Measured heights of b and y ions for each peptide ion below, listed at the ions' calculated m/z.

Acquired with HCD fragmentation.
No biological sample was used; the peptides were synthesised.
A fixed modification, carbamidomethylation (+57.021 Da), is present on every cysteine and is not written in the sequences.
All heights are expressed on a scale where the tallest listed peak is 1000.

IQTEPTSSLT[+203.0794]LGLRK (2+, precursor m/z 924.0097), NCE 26
#1 242.150, 620 [b2]
#2 343.198, 220 [b3]
#3 472.240, 420 [b4]
#4 473.319, 140 [y4]
#5 688.393, 270 [y11++]
#6 803.438, 350 [y13++]
#7 867.468, 80 [y14++]
#8 890.531, 60 [y6]
#9 1003.615, 60 [y7]
#10 1375.779, 1000 [y11]
#11 1605.869, 250 [y13]

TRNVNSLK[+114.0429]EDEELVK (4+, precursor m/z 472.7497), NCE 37
#1 147.113, 740 [y1]
#2 246.181, 370 [y2]
#3 258.156, 230 [b2]
#4 336.675, 40 [b6++]
#5 359.265, 180 [y3]
#6 372.199, 1000 [b3]
#7 471.267, 480 [b4]
#8 488.308, 320 [y4]
#9 552.283, 90 [y8++]
#10 585.310, 350 [b5]
#11 617.350, 150 [y5]
#12 672.342, 140 [b6]
#13 732.377, 210 [y6]
#14 785.426, 260 [b7]
#15 861.420, 270 [y7]
#16 1103.558, 80 [y8]

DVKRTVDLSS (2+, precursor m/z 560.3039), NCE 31
#1 106.050, 250 [y1]
#2 193.082, 1000 [y2]
#3 215.103, 290 [b2]
#4 300.677, 50 [b5++]
#5 306.166, 110 [y3]
#6 350.211, 200 [b6++]
#7 407.725, 940 [b7++]
#8 453.256, 310 [y8++]
#9 464.267, 640 [b8++]
#10 502.790, 510 [y9++]
#11 507.783, 710 [b9++]
#12 520.261, 60 [y5]
#13 600.346, 160 [b5]
#14 699.415, 340 [b6]
#15 777.410, 160 [y7]
#16 814.442, 930 [b7]
#17 905.505, 250 [y8]
#18 927.526, 670 [b8]
#19 1014.558, 110 [b9]

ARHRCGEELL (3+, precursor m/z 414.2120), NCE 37
#1 132.102, 540 [y1]
#2 228.146, 100 [b2]
#3 245.186, 30 [y2]
#4 261.156, 50 [b4++]
#5 341.172, 40 [b5++]
#6 365.204, 50 [b3]
#7 369.682, 140 [b6++]
#8 434.204, 1000 [b7++]
#9 498.725, 750 [b8++]
#10 521.306, 10 [b4]
#11 738.358, 20 [b6]
#12 867.400, 40 [b7]